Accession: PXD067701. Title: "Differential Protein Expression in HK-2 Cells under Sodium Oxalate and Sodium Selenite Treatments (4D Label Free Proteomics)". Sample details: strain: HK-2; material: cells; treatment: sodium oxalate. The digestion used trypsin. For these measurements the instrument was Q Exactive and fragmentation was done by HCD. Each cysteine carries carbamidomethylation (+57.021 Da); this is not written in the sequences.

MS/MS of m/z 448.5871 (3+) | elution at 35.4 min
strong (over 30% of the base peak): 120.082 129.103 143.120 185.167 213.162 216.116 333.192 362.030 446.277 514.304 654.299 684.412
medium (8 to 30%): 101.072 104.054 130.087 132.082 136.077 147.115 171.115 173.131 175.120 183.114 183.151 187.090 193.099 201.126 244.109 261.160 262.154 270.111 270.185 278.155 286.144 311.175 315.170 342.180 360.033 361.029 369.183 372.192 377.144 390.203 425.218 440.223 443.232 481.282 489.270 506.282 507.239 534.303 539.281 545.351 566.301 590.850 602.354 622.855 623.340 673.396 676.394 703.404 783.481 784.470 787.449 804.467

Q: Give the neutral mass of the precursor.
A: Evaluating 3 × (m/z − 1.00728) gives 1342.739 Da.

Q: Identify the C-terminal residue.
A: Arginine, written R.

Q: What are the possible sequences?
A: AVDATVNQVLASR [99%]

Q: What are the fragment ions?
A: 175.120 -> y1 +R; 262.154 -> y2 +S; 333.192 -> y3 +A; 446.277 -> y4 +L; 545.351 -> y5 +V; 787.449 -> y7 +NQ; 171.115 -> b2 +AV; 286.144 -> b3 +D; 440.223 -> b5-H2O; 539.281 -> b6-H2O; 143.120 -> a2; 315.170 -> int(TVN); 342.180 -> int(VNQ); 443.232 -> int(TVNQ); 101.072 -> Imm-Q

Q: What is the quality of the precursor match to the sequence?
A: From the calculated m/z, 448.5808, an error of +14.1 ppm follows.

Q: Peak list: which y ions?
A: y1, y2, y3, y4, y5 and y7.

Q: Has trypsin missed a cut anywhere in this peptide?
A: Count: 0.